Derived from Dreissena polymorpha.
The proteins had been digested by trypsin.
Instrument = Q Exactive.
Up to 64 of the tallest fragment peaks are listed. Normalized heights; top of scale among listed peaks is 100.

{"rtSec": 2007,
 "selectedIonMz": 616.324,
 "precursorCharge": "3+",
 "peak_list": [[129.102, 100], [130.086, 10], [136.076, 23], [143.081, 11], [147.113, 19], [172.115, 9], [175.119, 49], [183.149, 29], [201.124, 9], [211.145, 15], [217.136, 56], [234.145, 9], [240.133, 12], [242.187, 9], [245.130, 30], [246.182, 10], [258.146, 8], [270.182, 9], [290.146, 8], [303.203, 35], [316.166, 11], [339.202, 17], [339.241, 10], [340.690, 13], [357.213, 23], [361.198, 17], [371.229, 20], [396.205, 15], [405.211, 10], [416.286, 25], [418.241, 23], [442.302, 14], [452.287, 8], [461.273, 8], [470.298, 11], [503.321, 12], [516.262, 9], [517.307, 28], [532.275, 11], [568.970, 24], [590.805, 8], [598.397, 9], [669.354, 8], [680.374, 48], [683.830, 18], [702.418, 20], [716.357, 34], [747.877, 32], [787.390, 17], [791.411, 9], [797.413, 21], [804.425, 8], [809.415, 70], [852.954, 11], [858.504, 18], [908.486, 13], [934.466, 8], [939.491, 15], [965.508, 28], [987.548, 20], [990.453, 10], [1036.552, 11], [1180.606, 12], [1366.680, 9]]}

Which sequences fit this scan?
AAPLKAN(deam)GSAGVEYVKDR 95%

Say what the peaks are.
136.08	imm. Y
143.08	b2+
175.12	y1+
240.13	b3+
290.15	y2+
339.24	internal PLK
340.69	y5++
396.21	y6-H2O++
405.21	y6++
418.24	y3+
517.31	y4+
568.97	y16+++
590.81	y11++
680.37	y5+
683.83	y13++
747.88	y14++
791.41	y6-H2O+
804.43	y15++
809.42	y6+
852.95	y16++
908.49	y7+
939.49	b11+
965.51	y8+
1036.55	y9+
1180.61	y11+
1366.68	y13+